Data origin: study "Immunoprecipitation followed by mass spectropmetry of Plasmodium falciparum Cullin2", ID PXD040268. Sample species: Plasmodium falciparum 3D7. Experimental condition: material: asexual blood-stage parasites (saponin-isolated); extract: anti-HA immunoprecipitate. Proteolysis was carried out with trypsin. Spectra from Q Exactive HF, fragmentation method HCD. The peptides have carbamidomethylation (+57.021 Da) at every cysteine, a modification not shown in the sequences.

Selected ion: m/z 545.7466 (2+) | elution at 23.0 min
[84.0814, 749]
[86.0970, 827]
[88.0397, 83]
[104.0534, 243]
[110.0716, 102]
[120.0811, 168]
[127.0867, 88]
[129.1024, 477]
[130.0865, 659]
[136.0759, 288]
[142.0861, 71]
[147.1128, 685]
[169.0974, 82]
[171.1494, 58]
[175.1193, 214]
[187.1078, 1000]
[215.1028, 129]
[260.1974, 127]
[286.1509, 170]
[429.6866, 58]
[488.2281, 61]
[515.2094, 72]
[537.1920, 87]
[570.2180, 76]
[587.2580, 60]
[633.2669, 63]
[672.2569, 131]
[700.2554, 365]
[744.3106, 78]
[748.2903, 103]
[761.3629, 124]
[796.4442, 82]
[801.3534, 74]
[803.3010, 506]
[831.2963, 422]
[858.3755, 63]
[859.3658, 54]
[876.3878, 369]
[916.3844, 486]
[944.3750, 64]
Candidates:
#1 DVDNAYMIK, carrying a sodium ion in place of a proton (+21.982 Da) at an undetermined site (confidence 90%)
Source protein: Keratin, type II cytoskeletal 2 epidermal (KRT2, P35908) | Species: Homo sapiens
Fragment assignments:
imm(K-NH3) 84.0814
imm(L/I) 86.0970
a1 88.0397
imm(M) 104.0534
y1-H2O 129.1024
y1-NH3 130.0865
imm(Y) 136.0759
y1 147.1128
a2 187.1078
b2 215.1028
y2 260.1974
y8++ 488.2281
b5 537.1920
a6 672.2569
b6 700.2554
a7 803.3010
b7 831.2963
y7-H2O 858.3755
y7-NH3 859.3658
y7 876.3878
a8 916.3844
b8 944.3750